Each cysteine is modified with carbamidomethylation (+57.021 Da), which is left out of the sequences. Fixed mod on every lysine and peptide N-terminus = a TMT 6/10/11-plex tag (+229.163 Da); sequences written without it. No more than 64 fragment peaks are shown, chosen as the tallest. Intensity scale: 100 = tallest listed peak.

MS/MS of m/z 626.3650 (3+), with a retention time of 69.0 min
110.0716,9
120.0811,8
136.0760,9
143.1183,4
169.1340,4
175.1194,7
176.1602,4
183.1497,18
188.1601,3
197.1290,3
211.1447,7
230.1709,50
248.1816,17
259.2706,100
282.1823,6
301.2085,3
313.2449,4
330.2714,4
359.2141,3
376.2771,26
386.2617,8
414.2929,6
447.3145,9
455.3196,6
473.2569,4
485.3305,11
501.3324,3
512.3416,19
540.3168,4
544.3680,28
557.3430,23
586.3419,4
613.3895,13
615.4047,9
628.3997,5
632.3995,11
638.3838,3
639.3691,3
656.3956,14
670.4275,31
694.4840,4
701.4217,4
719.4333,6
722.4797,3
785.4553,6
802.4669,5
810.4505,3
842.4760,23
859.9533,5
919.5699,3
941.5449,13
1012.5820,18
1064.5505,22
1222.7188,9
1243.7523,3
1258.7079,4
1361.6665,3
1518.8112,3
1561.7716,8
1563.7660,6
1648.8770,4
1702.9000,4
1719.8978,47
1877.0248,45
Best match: AIAFSTEDVVAPAK - 99%
Modifications: only the fixed ones | Elemental formula: C80[13C]8H143N17[15N]2O25 | Mass error: +1.1 ppm | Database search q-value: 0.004 | Protein match: Large ribosomal subunit protein uL10 (rplJ, P42923) | Position in protein: 81-94 | Taxon: Bacillus subtilis | Observed mass: 1876.073 Da | Cleavage: one end was not made by the enzyme | Order not shown by the fragments: T6-D8
Peak annotations:
110.0716,9 <?>
120.0811,8 <Imm-F>
136.0760,9 <?>
143.1183,4 <?>
169.1340,4 <?>
175.1194,7 <?>
176.1602,4 <?>
183.1497,18 <?>
188.1601,3 <?>
197.1290,3 <?>
211.1447,7 <?>
230.1709,50 <intact tag>
248.1816,17 <?>
259.2706,100 <?>
282.1823,6 <?>
301.2085,3 <b1>
313.2449,4 <?>
330.2714,4 <?>
359.2141,3 <?>
376.2771,26 <y1>
386.2617,8 <?>
414.2929,6 <b2>
447.3145,9 <y2>
455.3196,6 <?>
473.2569,4 <?>
485.3305,11 <b3>
501.3324,3 <?>
512.3416,19 <?>
540.3168,4 <?>
544.3680,28 <y3>
557.3430,23 <?>
586.3419,4 <?>
613.3895,13 <?>
615.4047,9 <y4>
628.3997,5 <?>
632.3995,11 <b4>
638.3838,3 <?>
639.3691,3 <?>
656.3956,14 <?>
670.4275,31 <?>
694.4840,4 <?>
701.4217,4 <b5-H2O>
719.4333,6 <b5>
722.4797,3 <?>
785.4553,6 <?>
802.4669,5 <b6-H2O>
810.4505,3 <?>
842.4760,23 <?>
859.9533,5 <?>
919.5699,3 <?>
941.5449,13 <?>
1012.5820,18 <?>
1064.5505,22 <b8>
1222.7188,9 <?>
1243.7523,3 <?>
1258.7079,4 <?>
1361.6665,3 <?>
1518.8112,3 <?>
1561.7716,8 <?>
1563.7660,6 <?>
1648.8770,4 <?>
1702.9000,4 <?>
1719.8978,47 <?>
1877.0248,45 <?>

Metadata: Biological source: Bacillus subtilis PY79. The proteins were cleaved with trypsin. Data were collected on Orbitrap Fusion.